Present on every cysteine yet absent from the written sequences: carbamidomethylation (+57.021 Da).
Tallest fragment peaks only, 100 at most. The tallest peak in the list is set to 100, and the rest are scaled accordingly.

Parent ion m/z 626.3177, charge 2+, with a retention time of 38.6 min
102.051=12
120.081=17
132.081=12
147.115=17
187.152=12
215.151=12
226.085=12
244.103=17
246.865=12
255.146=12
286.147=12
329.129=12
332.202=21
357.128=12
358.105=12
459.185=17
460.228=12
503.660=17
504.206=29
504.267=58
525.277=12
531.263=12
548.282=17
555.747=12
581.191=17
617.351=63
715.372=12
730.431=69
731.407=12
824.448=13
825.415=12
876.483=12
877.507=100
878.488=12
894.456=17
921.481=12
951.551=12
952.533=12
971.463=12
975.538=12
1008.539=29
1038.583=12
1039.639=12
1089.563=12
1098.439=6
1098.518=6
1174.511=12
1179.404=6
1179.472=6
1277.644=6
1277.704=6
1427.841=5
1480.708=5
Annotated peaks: immonium F 120.081 | y1 147.115 | b2-H2O 226.085 | b3-H2O 357.128 | b3-NH3 358.105 | y4 504.267 | y5 617.351 | y6 730.431 | y7 877.507 | y8 1008.539
Ranking:
* ENMFLLDIEK, 99%
Modifications: none; Molecular formula: C56H90N12O18S; Monoisotopic mass: 1250.6217 Da; Share of listed intensity explained: 43%; Bond coverage: 6 of 9

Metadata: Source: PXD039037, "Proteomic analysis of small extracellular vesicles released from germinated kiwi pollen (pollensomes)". The specimen is from Actinidia chinensis. Recorded for this sample: material: extracellular vesicles from pollen; treatment: germinated pollen; medium: germination medium (10% sucrose, boric acid, calcium nitrate). Protease for the digest: trypsin. The spectra were recorded on TripleTOF 6600.